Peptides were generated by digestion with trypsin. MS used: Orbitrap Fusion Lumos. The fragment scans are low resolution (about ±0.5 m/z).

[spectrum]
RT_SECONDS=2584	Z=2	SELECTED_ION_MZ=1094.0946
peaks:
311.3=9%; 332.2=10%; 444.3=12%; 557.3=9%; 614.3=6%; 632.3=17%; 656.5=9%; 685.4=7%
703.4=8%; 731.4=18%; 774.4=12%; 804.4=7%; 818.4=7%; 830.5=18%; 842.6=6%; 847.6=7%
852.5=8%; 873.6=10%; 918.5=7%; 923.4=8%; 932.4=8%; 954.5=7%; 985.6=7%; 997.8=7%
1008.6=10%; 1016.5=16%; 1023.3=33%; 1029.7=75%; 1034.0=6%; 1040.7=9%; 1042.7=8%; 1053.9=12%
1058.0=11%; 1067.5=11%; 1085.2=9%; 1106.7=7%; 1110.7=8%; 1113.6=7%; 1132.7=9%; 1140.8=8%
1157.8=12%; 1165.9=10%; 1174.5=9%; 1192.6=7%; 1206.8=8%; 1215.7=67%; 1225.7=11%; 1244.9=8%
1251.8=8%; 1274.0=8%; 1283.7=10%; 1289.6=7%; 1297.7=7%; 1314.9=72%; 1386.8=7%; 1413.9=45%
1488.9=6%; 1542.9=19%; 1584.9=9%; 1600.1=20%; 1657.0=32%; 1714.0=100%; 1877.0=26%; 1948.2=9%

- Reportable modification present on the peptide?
  Yes; carbamidomethylation on E12.

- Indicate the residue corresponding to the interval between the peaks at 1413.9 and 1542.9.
  That is a gap of 129.0, so it matches glutamate (E) (residue mass 129.0).

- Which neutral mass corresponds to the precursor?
  2186.175 Da, calculated as (m/z − 1.00728) × 2.

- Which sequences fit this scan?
  1. AAPAYGGGEVVE(+57.02)PLYVLIVGR: 0.90

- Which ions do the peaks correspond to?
  y4+ 444.3 | y5+ 557.3 | y6+ 656.5 | y8+ 932.4 | y9+ 1029.7 | y10+ 1215.7 | y11+ 1314.9 | y12+ 1413.9 | y13+ 1542.9 | y14+ 1600.1 | y15+ 1657.0 | y16+ 1714.0 | y17+ 1877.0 | y18+ 1948.2 | y19++ 1023.3 | b4+ 311.3 | b9+ 774.4 | b10+ 873.6 | y11-NH3+ 1297.7 | b11-H2O+ 954.5 | precursor-H2O++ 1085.2

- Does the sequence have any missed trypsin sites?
  Zero missed sites.

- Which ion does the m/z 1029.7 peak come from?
  m/z 1029.7 = y9+; the last 9 residues (PLYVLIVGR), charge 1+.

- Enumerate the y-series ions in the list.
  y4, y5, y6, y8, y9, y10, y11, y12, y13, y14, y15, y16, y17, y18 and y19.

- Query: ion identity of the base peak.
  The annotation at m/z 1714.0 is y16+, which stands for the last 16 residues (GGGEVVEPLYVLIVGR), charge 1+.